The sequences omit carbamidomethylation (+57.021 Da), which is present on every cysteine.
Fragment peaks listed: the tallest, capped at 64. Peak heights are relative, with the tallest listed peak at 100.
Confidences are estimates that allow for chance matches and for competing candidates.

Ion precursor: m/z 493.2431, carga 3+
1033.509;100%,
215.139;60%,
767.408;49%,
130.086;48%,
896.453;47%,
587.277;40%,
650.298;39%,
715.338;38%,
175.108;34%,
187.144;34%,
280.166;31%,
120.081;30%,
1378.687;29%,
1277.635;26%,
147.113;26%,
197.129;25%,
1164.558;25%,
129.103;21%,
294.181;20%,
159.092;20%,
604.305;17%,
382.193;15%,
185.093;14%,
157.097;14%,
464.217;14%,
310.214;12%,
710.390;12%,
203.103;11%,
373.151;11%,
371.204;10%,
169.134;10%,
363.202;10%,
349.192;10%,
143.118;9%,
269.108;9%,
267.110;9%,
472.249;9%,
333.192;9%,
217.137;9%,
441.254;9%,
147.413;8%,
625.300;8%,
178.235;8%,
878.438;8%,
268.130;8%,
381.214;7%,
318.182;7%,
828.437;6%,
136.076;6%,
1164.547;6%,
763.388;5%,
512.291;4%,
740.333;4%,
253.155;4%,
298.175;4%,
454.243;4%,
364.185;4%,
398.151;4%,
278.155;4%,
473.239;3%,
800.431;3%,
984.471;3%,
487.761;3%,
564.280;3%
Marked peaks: 129.103 -> y1-H2O, 130.086 -> y1-NH3, 147.113 -> y1, 159.092 -> imm. W, 278.155 -> y2, 349.192 -> y3, 371.204 -> b3, 373.151 -> internal WDA, 382.193 -> y6^2, 454.243 -> b4-H2O, 464.217 -> y4, 472.249 -> b4, 587.277 -> b5, 650.298 -> y5, 715.338 -> b6, 763.388 -> y6, 800.431 -> a7, 828.437 -> b7
Best match: RVDTDQLWDAMK 99%
PTMs: none | Molecular formula: C63H100N18O21S | Error: +2.9 ppm | Explained intensity: 30% | From protein: Tubulin polyglutamylase TTLL4-like isoform X1 (LOC113499469, A0A7E5W516) | Position in protein: 800-811 | Protein's organism: Trichoplusia ni | Neutral mass: 1476.707 Da | Order not fixed by the main ion series: R1-D3

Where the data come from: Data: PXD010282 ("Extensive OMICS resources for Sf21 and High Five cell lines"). Organisms in this study: Spodoptera frugiperda and Trichoplusia ni. The sample: strain: High Five; material: cells; extract: tryptic peptides, high pH reversed-phase prefractionated; method: MaxQuant Andromeda peak list, HCD FTMS. Protease: trypsin. The peak lists were processed by MaxQuant, which moves fragments of known charge to their 1+ m/z.